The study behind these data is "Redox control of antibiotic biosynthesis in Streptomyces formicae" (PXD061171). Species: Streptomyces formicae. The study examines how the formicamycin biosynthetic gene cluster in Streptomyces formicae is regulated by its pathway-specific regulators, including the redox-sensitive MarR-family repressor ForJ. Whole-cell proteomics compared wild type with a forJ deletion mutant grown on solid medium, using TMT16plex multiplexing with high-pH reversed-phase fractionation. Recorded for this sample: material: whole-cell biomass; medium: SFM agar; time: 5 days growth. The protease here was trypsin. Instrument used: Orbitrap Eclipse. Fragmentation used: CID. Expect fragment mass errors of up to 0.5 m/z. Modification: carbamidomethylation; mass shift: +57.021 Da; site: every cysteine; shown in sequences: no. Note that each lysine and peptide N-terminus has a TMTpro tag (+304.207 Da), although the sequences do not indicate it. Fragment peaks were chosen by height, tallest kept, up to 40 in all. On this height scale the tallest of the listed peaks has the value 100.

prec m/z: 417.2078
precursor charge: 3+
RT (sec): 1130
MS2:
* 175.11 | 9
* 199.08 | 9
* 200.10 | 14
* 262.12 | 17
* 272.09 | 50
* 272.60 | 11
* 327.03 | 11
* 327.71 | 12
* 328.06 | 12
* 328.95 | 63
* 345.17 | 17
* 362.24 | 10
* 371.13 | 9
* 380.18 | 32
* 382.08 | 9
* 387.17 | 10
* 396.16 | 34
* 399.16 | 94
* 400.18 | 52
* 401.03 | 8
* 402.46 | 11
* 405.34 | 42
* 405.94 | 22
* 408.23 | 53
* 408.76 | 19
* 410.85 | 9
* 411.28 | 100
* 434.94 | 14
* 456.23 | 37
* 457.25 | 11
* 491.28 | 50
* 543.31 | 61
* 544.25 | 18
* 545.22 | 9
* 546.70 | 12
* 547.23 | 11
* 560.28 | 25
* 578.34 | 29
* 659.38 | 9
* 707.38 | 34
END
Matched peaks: 411.28: precursor-H2O+++, 399.16: y3+, 543.31: y5+, 272.09: y5++, 491.28: b2+, 456.23: y4+, 707.38: b4+, 380.18: y7++, 578.34: b3+, 560.28: b3-H2O+, 544.25: y5+ M+1, 345.17: b4-H2O++, 262.12: y2+, 200.10: y3++, 457.25: y4+ M+1, 362.24: b1+, 175.11: y1+
Best match: GESESGHSR (99%)
Formula: C43[13C]7H81N15[15N]2O20
Calculated mass: 1248.6019 Da
Share of listed intensity explained: 57%
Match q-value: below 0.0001
Source protein: Putative membrane protein (KY5_2179c, A0A291Q6T7)
Protein positions: 152-160
Organism: Streptomyces formicae
Stretches of unproven order: none